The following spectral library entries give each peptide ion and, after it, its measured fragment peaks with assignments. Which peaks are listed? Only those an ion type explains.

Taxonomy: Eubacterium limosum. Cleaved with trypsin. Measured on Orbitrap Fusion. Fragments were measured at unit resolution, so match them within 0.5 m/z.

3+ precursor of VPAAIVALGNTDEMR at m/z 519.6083
396.9; 10 b9++ | 452.4; 3 b5 | 453.5; 1 b5 isotope | 468.4; 2 y8++ | 513.8; 100 p-H2O+++ | 550.3; 4 y4 | 622.4; 7 b7 | 651.4; 2 y5 | 735.5; 4 b8 | 736.6; 2 b8 isotope
765.3; 4 y6 | 766.4; 1 y6 isotope | 805.4; 3 y7-NH3 | 822.4; 4 y7 | 823.3; 2 y7 isotope
Assignment confidence: 0.99

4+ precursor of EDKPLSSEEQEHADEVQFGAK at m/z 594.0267
422.3; 29 y4 | 423.3; 4 y4 isotope | 550.3; 41 y5 | 565.4; 21 b5-H2O | 566.4; 6 b5-H2O isotope | 569.0; 58 y15+++ | 616.0; 19 y11++ | 652.4; 17 b6-H2O | 653.5; 7 b6-H2O isotope | 679.8; 18 y12++
744.6; 65 y13++ | 809.1; 26 y14++ | 854.1; 100 b15-H2O++ | 868.4; 7 b8-H2O | 869.6; 3 b8-H2O isotope
Assignment confidence: 0.99

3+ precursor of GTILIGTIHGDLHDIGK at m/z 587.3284
480.3; 7 b5-H2O | 481.4; 3 b5-H2O isotope | 498.3; 16 b5 | 499.4; 3 b5 isotope | 534.8; 34 y15+++ | 596.5; 6 b12++ | 603.5; 10 y11++ | 632.0; 100 y12++ | 688.5; 83 y13++ | 745.1; 59 y14++
801.7; 23 y15++
Assignment confidence: 0.99

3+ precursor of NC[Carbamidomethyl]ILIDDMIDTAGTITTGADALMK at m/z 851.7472
278.2; 4 y2 | 388.1; 12 b3 | 391.3; 6 y3 | 462.4; 4 y4 | 501.2; 8 b4 | 577.3; 12 y5 | 578.3; 4 y5 isotope | 614.2; 17 b5 | 648.3; 13 y6 | 649.3; 5 y6 isotope
679.6; 10 b12-H2O++ | 705.4; 59 y7 | 706.4; 16 y7 isotope | 716.9; 6 b13++ | 729.4; 4 b6 | 758.5; 17 b14-H2O++ | 767.5; 15 b14++ | 806.4; 23 y8 | 807.4; 8 y8 isotope | 815.0; 100 b15-H2O++
823.9; 11 b15++ | 865.4; 9 b16-H2O++ | 874.5; 16 b16++ | 907.4; 69 y9 | 908.4; 28 y9 isotope | 916.1; 65 b17-H2O++ | 944.6; 15 b18-H2O++ | 961.6; 10 y19-H2O++ | 970.5; 6 y19++ | 975.5; 4 b8
988.9; 8 b19++ | 1018.1; 17 y20-H2O++ | 1020.5; 9 y10 | 1021.5; 6 y10 isotope | 1027.2; 3 y20++ | 1074.7; 25 y21-H2O++ | 1082.2; 16 b21++ | 1088.4; 11 b9 | 1089.4; 7 b9 isotope | 1121.6; 5 y11
1122.6; 4 y11 isotope | 1131.0; 27 y22-H2O++ | 1138.7; 23 b22++ | 1178.6; 12 y12 | 1179.6; 5 y12 isotope | 1195.2; 14 b23-H2O++ | 1304.6; 4 b11 | 1358.5; 4 b12-NH3 | 1375.5; 7 b12 | 1376.6; 7 b12 isotope
1515.6; 4 b14-H2O | 1533.6; 3 b14
Assignment confidence: 0.99